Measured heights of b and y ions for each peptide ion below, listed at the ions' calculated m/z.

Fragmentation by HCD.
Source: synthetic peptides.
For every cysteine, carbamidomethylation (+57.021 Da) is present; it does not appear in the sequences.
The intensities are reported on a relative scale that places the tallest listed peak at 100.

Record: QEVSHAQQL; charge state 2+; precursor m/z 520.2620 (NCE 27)
132.102,61(y1) 258.108,59(b2) 260.160,80(y2) 326.656,7(b6++) 357.177,12(b3)
388.219,15(y3) 390.685,49(b7++) 454.715,68(b8++) 459.256,10(y4) 581.268,10(b5)
596.315,20(y5) 652.305,83(b6) 683.347,44(y6) 780.363,100(b7) 782.416,90(y7)
908.422,17(b8) 911.458,20(y8)

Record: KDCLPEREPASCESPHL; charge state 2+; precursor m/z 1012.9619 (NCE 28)
244.129,4(b2) 269.161,19(y2) 366.214,67(y3) 404.160,3(b3) 453.246,16(y4)
517.244,13(b4) 582.288,3(y5) 742.319,7(y6) 743.339,7(b6) 754.844,6(y13++)
829.351,7(y7) 830.359,11(b14++) 878.885,10(b15++) 891.401,100(y15++) 899.440,5(b7)
947.415,97(b16++) 948.914,23(y16++) 997.441,19(y9) 1028.483,21(b8) 1196.573,5(b10)
1282.584,5(y11) 1508.680,4(y13) 1572.678,5(b13)

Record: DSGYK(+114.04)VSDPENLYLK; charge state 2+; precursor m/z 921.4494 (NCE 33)
147.113,11(y1) 203.066,3(b2) 260.088,10(b3) 260.197,14(y2) 423.151,10(b4)
423.260,24(y3) 536.344,10(y4) 650.387,12(y5) 665.289,20(b5) 710.378,8(y11++)
764.357,13(b6) 779.430,3(y6) 791.909,2(y12++) 851.389,3(b7) 863.936,1(y14++)
876.483,100(y7) 966.416,5(b8) 991.509,16(y8) 1078.542,71(y9) 1177.610,52(y10)
1192.512,2(b10) 1306.555,2(b11) 1419.748,10(y11)

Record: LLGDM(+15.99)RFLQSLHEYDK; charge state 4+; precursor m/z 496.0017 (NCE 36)
147.113,74(y1) 227.175,33(b2) 262.140,42(y2) 284.197,18(b3) 346.156,59(y5++)
402.698,10(y6++) 425.203,52(y3) 446.214,14(y7++) 528.261,20(y12+++) 554.246,65(y4)
585.610,13(y14+++) 691.305,100(y5) 718.370,5(y11++) 791.888,10(y12++) 804.389,22(y6)
849.429,14(b7) 877.912,16(y14++) 891.421,47(y7) 1019.479,11(y8) 1177.603,5(b10)

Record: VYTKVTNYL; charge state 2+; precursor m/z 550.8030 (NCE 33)
132.102,87(y1) 263.139,57(b2) 295.165,69(y2) 364.187,14(b3) 409.208,4(y3)
485.256,4(b8++) 492.282,42(b4) 510.256,13(y4) 591.350,33(b5) 609.324,10(y5)
692.398,20(b6) 737.419,21(y6) 806.441,83(b7) 838.467,100(y7) 969.504,14(b8)
1001.530,31(y8)

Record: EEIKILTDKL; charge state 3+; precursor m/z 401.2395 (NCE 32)
132.102,25(y1) 238.639,3(y4++) 259.092,11(b2) 260.197,81(y2) 295.181,1(y5++)
375.224,38(y3) 415.771,10(y7++) 472.313,2(y8++) 476.271,100(y4) 589.356,33(y5)
613.356,5(b5) 702.440,18(y6) 830.535,6(y7)

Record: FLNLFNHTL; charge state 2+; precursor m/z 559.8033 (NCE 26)
261.160,39(b2) 370.208,9(y3) 375.203,32(b3) 429.727,3(y7++) 484.251,12(y4)
486.269,3(y8++) 488.287,6(b4) 494.256,2(b8++) 631.320,35(y5) 635.355,1(b5)
744.404,22(y6) 858.447,100(y7) 886.457,2(b7) 971.531,12(y8)

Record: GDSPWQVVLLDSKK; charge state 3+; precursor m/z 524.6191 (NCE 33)
147.113,29(y1) 173.056,52(b2) 181.624,3(y3++) 239.137,1(y4++) 260.088,21(b3)
275.208,9(y2) 295.679,13(y5++) 352.221,12(y6++) 362.240,40(y3) 401.755,5(y7++)
451.289,3(y8++) 477.267,60(y4) 515.319,4(y9++) 543.220,1(b5) 590.351,78(y5)
608.358,29(y10++) 656.885,63(y11++) 671.278,3(b6) 700.401,36(y12++) 703.435,100(y6)
770.347,3(b7) 802.503,52(y7) 869.415,2(b8) 901.572,38(y8) 1029.630,28(y9)
1215.710,10(y10)

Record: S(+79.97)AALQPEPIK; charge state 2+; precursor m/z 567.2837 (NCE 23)
147.113,8(y1) 239.043,7(b2) 260.197,2(y2) 310.080,51(b3) 356.205,1(y6++)
357.250,15(y3) 412.747,10(y7++) 423.164,12(b4) 448.266,8(y8++) 551.223,8(b5)
583.345,100(y5) 711.404,42(y6) 824.488,64(y7) 895.525,12(y8) 987.455,1(b9)

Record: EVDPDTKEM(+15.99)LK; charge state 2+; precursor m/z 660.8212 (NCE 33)
147.113,13(y1) 229.118,8(b2) 260.197,6(y2) 344.145,3(b3) 383.212,8(y6++)
407.232,8(y3) 440.726,5(y7++) 489.252,100(y8++) 536.275,13(y4) 546.766,17(y9++)
596.300,2(y10++) 664.370,11(y5) 765.417,26(y6) 880.444,17(y7) 977.497,40(y8)
1092.524,13(y9)

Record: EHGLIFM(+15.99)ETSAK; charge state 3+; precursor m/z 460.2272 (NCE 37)
147.113,46(y1) 218.150,35(y2) 267.109,64(b2) 305.182,42(y3) 324.130,100(b3)
406.230,47(y4) 415.192,2(y7++) 437.214,84(b4) 535.272,46(y5) 550.298,52(b5)
682.308,21(y6) 697.367,24(b6) 829.376,2(y7)

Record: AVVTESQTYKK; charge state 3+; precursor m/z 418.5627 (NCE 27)
147.113,6(y1) 171.113,38(b2) 270.181,2(b3) 275.208,5(y2) 377.708,5(y6++)
438.271,3(y3) 442.230,11(y7++) 492.753,78(y8++) 539.319,7(y4) 542.288,100(y9++)
591.822,6(y10++) 667.377,4(y5) 754.409,37(y6) 883.452,42(y7) 984.500,27(y8)

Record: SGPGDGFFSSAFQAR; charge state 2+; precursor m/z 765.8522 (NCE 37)
145.061,1(b2) 175.119,25(y1) 242.114,2(b3) 246.156,10(y2) 299.135,5(b4)
374.215,7(y3) 414.162,8(b5) 521.283,11(y4) 592.320,16(y5) 679.352,29(y6)
693.826,12(y13++) 766.384,83(y7) 913.453,100(y8) 1060.521,29(y9) 1117.542,68(y10)
1232.569,21(y11) 1289.591,28(y12)